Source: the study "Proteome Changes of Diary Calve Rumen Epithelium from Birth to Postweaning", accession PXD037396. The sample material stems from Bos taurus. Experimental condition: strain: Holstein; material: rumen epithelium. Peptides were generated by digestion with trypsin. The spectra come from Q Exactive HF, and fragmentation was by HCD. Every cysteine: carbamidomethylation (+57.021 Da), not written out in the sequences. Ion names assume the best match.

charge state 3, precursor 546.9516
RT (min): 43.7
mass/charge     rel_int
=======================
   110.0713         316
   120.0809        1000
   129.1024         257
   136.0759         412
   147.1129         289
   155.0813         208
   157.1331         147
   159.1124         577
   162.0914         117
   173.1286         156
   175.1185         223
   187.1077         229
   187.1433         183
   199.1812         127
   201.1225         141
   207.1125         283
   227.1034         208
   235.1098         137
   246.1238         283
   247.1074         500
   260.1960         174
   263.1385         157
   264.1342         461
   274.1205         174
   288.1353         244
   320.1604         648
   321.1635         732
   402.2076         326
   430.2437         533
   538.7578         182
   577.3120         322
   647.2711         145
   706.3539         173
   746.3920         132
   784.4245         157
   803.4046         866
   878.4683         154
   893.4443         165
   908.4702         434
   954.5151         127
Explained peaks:
ion	m/z
y1	147.1129
y8	954.5151
y13(2+)	746.3920
b2	235.1098
y1-H2O	129.1024
y2-NH3	201.1225
b3-H2O	288.1353
a2	207.1125
immonium H	110.0713
immonium F	120.0809
Peptide call: FSAELHLVHWNSAK (90%)
Mods: none
Molecular formula: C76H111N21O20
Precursor error: +0.9 ppm
Matched intensity: 24%
Bond coverage: 4 of 13
Measured neutral mass: 1637.833 Da
Order taken from the database: A3-H6, L7-A13